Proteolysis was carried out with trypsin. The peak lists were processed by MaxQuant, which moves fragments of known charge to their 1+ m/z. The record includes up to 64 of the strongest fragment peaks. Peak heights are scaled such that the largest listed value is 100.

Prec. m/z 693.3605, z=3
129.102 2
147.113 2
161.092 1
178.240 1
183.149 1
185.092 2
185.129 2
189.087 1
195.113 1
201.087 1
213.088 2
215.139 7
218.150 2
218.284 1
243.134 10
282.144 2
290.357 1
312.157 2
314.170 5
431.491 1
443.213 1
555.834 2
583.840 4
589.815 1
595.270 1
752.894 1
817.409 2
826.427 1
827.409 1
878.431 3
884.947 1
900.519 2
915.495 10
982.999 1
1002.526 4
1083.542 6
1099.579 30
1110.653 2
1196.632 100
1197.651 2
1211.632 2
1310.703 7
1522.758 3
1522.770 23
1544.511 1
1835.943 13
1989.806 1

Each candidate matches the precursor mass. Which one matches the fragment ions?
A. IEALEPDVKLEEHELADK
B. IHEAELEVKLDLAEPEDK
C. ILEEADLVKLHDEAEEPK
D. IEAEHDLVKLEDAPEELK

The answer is A, IEALEPDVKLEEHELADK. The matched b and y ions number 9 for A, 2 for B, 3 for C and 6 for D.

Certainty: 99%
Fragment annotation: {"129.10": "y1-H2O", "147.11": "y1", "215.14": "a2", "243.13": "b2", "312.16": "int PDV", "314.17": "b3", "443.21": "int EALE", "752.89": "y13-H2O 2+", "817.41": "y14-H2O 2+", "983.00": "y17 2+", "1083.54": "y9", "1211.63": "y10", "1310.70": "y11", "1522.77": "y13", "1835.94": "y16"}